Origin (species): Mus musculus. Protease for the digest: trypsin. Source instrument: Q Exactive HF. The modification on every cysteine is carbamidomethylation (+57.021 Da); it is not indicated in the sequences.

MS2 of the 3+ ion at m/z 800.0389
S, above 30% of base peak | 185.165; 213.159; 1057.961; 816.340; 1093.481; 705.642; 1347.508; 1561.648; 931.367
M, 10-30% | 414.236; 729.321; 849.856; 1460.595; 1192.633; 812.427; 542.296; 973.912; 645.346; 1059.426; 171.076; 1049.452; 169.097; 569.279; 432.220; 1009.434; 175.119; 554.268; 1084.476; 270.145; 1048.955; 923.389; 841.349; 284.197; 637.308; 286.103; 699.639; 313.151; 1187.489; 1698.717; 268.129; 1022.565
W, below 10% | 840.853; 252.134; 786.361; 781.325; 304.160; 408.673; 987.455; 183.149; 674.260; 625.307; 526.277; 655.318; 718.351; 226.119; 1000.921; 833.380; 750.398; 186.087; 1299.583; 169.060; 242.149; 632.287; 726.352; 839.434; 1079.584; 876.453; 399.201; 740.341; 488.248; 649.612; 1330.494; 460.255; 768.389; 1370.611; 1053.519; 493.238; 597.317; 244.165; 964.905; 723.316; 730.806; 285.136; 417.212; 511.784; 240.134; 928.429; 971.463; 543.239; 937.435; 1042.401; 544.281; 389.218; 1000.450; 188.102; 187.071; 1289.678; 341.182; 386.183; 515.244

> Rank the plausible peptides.
VIAPATFHTICQQDSCHQER
Est. probability: 99%

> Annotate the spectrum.
169.097 (int. AP); 175.119 (y1); 185.165 (a2); 213.159 (b2); 240.134 (int. APA); 252.134 (int. PAT-H2O); 270.145 (int. PAT); 284.197 (b3); 285.136 (int. FH); 304.160 (y2); 341.182 (int. APAT); 386.183 (int. TFH); 408.673 (y6²⁺); 417.212 (int. PATF); 432.220 (y3); 554.268 (int. PATFH); 569.279 (y4); 597.317 (b11-H2O²⁺); 655.318 (int. PATFHT); 674.260 (y10²⁺); 705.642 (y17³⁺); 729.321 (y18³⁺); 730.806 (y11²⁺); 781.325 (y12²⁺); 816.340 (y6); 840.853 (y13-H2O²⁺); 841.349 (y13-NH3²⁺); 849.856 (y13²⁺); 923.389 (y14²⁺); 931.367 (y7); 964.905 (y15-H2O²⁺); 973.912 (y15²⁺); 1000.921 (y16-NH3²⁺); 1009.434 (y16²⁺); 1042.401 (y8-NH3); 1048.955 (y17-H2O²⁺); 1049.452 (y17-NH3²⁺); 1057.961 (y17²⁺); 1059.426 (y8); 1084.476 (y18-H2O²⁺); 1093.481 (y18²⁺); 1187.489 (y9); 1330.494 (y10-NH3); 1347.508 (y10); 1460.595 (y11); 1561.648 (y12); 1698.717 (y13)